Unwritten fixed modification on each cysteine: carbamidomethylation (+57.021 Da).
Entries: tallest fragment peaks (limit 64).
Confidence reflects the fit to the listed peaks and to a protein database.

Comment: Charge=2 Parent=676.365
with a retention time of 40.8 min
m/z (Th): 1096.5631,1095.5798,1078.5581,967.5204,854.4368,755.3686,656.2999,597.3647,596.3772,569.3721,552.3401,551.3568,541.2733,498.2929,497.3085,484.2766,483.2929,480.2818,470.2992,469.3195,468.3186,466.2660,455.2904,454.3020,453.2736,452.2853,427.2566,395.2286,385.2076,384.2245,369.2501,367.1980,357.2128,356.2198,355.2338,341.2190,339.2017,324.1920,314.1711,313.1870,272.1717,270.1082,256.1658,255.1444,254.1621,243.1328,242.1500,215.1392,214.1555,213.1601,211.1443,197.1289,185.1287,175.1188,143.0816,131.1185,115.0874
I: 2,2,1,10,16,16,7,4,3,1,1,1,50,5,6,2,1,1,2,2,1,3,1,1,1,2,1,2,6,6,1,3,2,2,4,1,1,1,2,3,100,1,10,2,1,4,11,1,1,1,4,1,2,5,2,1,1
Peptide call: AALQ[Deamidated]LVVDPGDPR
Posterior probability: 95%
Alternatives: AALQLVVDPGDPR picked at isotope +1 (prob. 5%)
Either deamidation, or the instrument picked a heavier isotope.
Modifications: deamidation on Q4; Bond coverage: 9 of 12; Organism: Homo sapiens; Residues the ladder does not order: P9-D11
Labelled peaks, taking the likeliest candidate: y2 272.17, y5 541.27, y7 755.37, y8 854.44, y9 967.52, b3 256.17, y6 656.30, b4 385.21, b5 498.29, y1 175.12, internal LQ[Deamidated] 243.13, b6 597.36, b4-H2O 367.20, y2-NH3 255.14, b2 143.08, internal ALQ[Deamidated] 314.17, internal LQ[Deamidated]L 356.22, a5 470.30, y10 1096.56, internal AL 185.13, a4 357.21, b5-H2O 480.28, internal ALQ[Deamidated]L 427.26, y2-H2O 254.16, internal LV 213.16, a2 115.09, internal LQ[Deamidated]-CO 215.14, y10-H2O 1078.56, internal DPG 270.11

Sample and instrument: organism=Homo sapiens. Peptides were produced with trypsin as the protease. Fragmentation | HCD.